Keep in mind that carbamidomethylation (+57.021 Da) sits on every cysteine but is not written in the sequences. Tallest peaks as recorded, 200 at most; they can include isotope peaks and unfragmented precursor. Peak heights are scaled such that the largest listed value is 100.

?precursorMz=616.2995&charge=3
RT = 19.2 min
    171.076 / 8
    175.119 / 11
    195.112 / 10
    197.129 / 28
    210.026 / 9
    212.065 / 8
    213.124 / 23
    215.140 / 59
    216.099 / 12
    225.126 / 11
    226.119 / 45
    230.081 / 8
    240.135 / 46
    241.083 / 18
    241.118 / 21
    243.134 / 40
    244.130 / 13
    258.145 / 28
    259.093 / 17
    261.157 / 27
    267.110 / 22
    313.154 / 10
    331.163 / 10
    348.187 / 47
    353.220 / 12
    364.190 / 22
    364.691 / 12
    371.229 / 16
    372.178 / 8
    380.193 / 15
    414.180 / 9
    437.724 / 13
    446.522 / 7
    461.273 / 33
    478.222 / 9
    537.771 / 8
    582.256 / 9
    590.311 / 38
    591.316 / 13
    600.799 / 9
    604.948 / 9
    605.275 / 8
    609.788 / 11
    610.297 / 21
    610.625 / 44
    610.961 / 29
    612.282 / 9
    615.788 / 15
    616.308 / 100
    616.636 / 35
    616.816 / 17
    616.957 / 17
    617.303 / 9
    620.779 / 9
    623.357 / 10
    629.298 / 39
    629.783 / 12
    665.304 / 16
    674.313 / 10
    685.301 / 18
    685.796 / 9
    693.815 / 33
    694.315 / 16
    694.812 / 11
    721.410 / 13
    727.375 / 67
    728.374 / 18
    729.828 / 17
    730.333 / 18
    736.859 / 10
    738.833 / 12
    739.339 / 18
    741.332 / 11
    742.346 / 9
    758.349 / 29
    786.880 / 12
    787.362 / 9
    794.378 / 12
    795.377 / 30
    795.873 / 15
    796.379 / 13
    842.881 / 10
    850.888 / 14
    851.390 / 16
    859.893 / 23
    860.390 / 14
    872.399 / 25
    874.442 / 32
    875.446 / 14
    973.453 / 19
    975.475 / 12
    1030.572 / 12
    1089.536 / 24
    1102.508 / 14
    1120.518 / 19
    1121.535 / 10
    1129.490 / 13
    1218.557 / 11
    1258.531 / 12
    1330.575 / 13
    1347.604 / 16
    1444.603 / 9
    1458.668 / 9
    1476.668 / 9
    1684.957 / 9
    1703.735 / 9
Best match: KEIEEENTFHEISNK (0.99)
Mods: none; Elemental formula: C79H123N21O30; Calculated mass: 1845.8745 Da; Error: +1.2 ppm; Bonds covered: 14 of 14; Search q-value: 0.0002; Neutral mass: 1845.877 Da; Residues the ladder does not order: none
What each peak is: y2 261.157; y3 348.187; y4 461.273; y5 590.311; y6 727.375; y6^2+ 364.190; y7 874.442; y7^2+ 437.724; y8 975.475; y9 1089.536; y10 1218.557; y10^2+ 609.788; y11 1347.604; y11^2+ 674.313; y12 1476.668; y12^2+ 738.833; y13^2+ 795.377; y14^2+ 859.893; b2 258.145; b3 371.229; b6 758.349; b7 872.399; b8 973.453; b9 1120.518; b10^2+ 629.298; b11^2+ 693.815; b14^2+ 850.888; y2-17 244.130; y3-17 331.163; y11-17 1330.575; y11-18^2+ 665.304; y12-18 1458.668; y12-18^2+ 729.828; y12-17^2+ 730.333; y14-17^2+ 851.390; b2-18 240.135; b2-17 241.118; b3-18 353.220; b5-17 612.282; b6-17 741.332; b8-18^2+ 478.222; b9-18 1102.508; b10-17^2+ 620.779; b11-17^2+ 685.301; precursor-18^3+ 610.297; precursor-17^3+ 610.625; int(EI-28) 215.140; int(NT) 216.099; int(EI-18) 225.126; int(EE-18) 241.083; int(EI) 243.134; int(EE) 259.093; int(HE) 267.110; int(EIE) 372.178; int(HEI) 380.193; int(FHE) 414.180; y6^2+ 13C 364.691; y5 13C 591.316; precursor-17^3+ 13C 610.961; b11^2+ 13C 694.315; b11^2+ 13C2 694.812; y6 13C 728.374; y12^2+ 13C 739.339; y13^2+ 13C 795.873; y13^2+ 13C2 796.379; y14^2+ 13C 860.390; y7 13C 875.446

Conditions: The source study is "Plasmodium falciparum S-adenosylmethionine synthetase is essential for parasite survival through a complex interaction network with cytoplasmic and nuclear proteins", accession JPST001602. The sample: organism: Plasmodium falciparum; strain: NF54; extract: streptavidin pull-down of biotinylated proteins; method: nanoLC-MS/MS Orbitrap Exploris 480 DDA positive mode. The proteins had been digested by trypsin. Fragmentation by HCD.